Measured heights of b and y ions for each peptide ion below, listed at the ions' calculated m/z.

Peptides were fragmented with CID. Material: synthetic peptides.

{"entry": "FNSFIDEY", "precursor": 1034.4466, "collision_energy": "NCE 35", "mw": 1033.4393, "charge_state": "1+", "masses": [311.1237, 349.1506, 426.1507, 496.2191, 539.2347, 609.3031, 686.3032, 724.3301, 773.3352, 853.3727, 887.3781], "heights": [0.02, 0.12, 0.03, 0.07, 0.10, 0.31, 0.10, 0.35, 0.18, 1.00, 0.35], "ann": ["y2", "b3", "y3", "b4", "y4", "b5", "y5", "b6", "y6", "b7", "y7"]}

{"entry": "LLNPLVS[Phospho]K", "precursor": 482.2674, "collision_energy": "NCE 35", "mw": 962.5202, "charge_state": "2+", "masses": [227.1754, 312.1618, 314.1112, 341.2183, 369.1833, 413.1796, 425.7253, 438.2711, 526.2637, 551.3552, 623.3164, 650.4236, 737.3593, 817.4219, 850.4434], "heights": [0.57, 0.03, 0.07, 0.38, 0.08, 0.02, 0.04, 0.02, 0.11, 0.02, 0.59, 0.07, 1.00, 0.02, 0.03], "ann": ["b2", "y5(2+)", "y2", "b3", "y6(2+)", "y3", "y7(2+)", "b4", "y4", "b5", "y5", "b6", "y6", "b7", "y7"]}

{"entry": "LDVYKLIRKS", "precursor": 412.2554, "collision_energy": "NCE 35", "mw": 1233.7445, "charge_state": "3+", "masses": [229.1183, 308.7107, 372.7581, 390.2459, 454.2898, 501.3108, 503.3300, 503.8240, 561.3375, 565.3582, 616.4141], "heights": [0.10, 0.02, 0.04, 0.02, 0.13, 0.01, 0.02, 1.00, 0.53, 0.04, 0.03], "ann": ["b2", "y5(2+)", "y6(2+)", "y3", "y7(2+)", "b8(2+)", "y4", "y8(2+)", "y9(2+)", "b9(2+)", "y5"]}

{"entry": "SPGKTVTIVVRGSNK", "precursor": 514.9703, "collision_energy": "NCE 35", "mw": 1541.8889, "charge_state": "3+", "masses": [147.1128, 185.0921, 203.1082, 242.1135, 261.1557, 285.6659, 330.6930, 336.1898, 348.1878, 370.2085, 380.2272, 392.7318, 405.2092, 436.7693, 442.2660, 471.2562, 487.2931, 491.8002, 536.8273, 561.3104, 570.3246, 587.3511, 598.3615, 641.8775, 651.3986, 660.3787, 671.3723, 679.9094, 698.8990, 728.4357, 759.4471, 784.4564, 872.5312, 883.5247, 973.5789], "heights": [0.02, 0.08, 0.01, 0.07, 0.02, 0.01, 0.03, 0.02, 0.02, 0.15, 0.09, 0.03, 0.09, 0.11, 0.11, 0.20, 0.36, 0.13, 0.24, 0.13, 0.19, 0.64, 0.02, 0.15, 0.59, 0.24, 0.27, 1.00, 0.38, 0.08, 0.21, 0.14, 0.04, 0.12, 0.07], "ann": ["y1", "b2", "y4(2+)", "b3", "y2", "b6(2+)", "y6(2+)", "b7(2+)", "y3", "b4", "y7(2+)", "b8(2+)", "y4", "y8(2+)", "b9(2+)", "b5", "y9(2+)", "b10(2+)", "y10(2+)", "y5", "b6", "y11(2+)", "b12(2+)", "b13(2+)", "y12(2+)", "y6", "b7", "y13(2+)", "b14(2+)", "y14(2+)", "y7", "b8", "y8", "b9", "y9"]}

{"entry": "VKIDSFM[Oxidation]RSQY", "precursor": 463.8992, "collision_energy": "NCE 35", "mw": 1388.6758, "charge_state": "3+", "masses": [182.0812, 228.1707, 228.6445, 310.1397, 345.6947, 350.6578, 397.1718, 419.2124, 424.1920, 456.2816, 497.2629, 525.2215, 540.7789, 543.3137, 553.2729, 581.7635, 604.8082, 645.8110, 690.3821, 700.3083], "heights": [0.32, 0.06, 0.02, 0.11, 0.13, 0.16, 0.05, 0.10, 0.02, 0.04, 0.10, 0.02, 0.11, 0.04, 0.11, 0.12, 1.00, 0.05, 0.04, 0.15], "ann": ["y1", "b2", "b4(2+)", "y2", "b6(2+)", "y5(2+)", "y3", "b7(2+)", "y6(2+)", "b4", "b8(2+)", "y8(2+)", "b9(2+)", "b5", "y4", "y9(2+)", "b10(2+)", "y10(2+)", "b6", "y5"]}

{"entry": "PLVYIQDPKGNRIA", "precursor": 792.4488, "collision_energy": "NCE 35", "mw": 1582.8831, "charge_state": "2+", "masses": [310.2125, 359.2401, 473.2831, 530.3045, 556.3110, 586.3599, 637.8462, 658.3995, 687.3804, 691.3830, 714.4185, 743.9225, 747.9250, 755.4523, 829.4454, 870.4792, 926.4982, 998.5378, 1054.5931, 1111.6218, 1274.6852, 1373.7535], "heights": [0.07, 0.01, 0.13, 0.09, 0.02, 0.09, 0.13, 0.02, 0.11, 0.07, 0.08, 0.05, 0.13, 1.00, 0.52, 0.15, 0.02, 0.18, 0.03, 0.14, 0.11, 0.02], "ann": ["b3", "y3", "y4", "y5", "b10(2+)", "b5", "y11(2+)", "y6", "y12(2+)", "b12(2+)", "b6", "y13(2+)", "b13(2+)", "y7", "b7", "y8", "b8", "y9", "b9", "y10", "y11", "y12"]}

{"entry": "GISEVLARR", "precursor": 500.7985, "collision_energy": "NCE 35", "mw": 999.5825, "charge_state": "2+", "masses": [171.1128, 175.1190, 258.1448, 307.7085, 331.2201, 372.2298, 387.1874, 402.2572, 413.7427, 415.7458, 472.2878, 486.2558, 515.3412, 599.3399, 614.4097, 670.3770, 743.4523, 826.4781, 830.4843], "heights": [0.14, 0.53, 0.13, 0.88, 0.06, 0.10, 0.08, 0.21, 0.01, 0.52, 0.07, 0.20, 0.19, 0.06, 0.12, 0.03, 0.02, 1.00, 0.12], "ann": ["b2", "y1", "b3", "y5(2+)", "y2", "y6(2+)", "b4", "y3", "b8(2+)", "y7(2+)", "y8(2+)", "b5", "y4", "b6", "y5", "b7", "y6", "b8", "y7"]}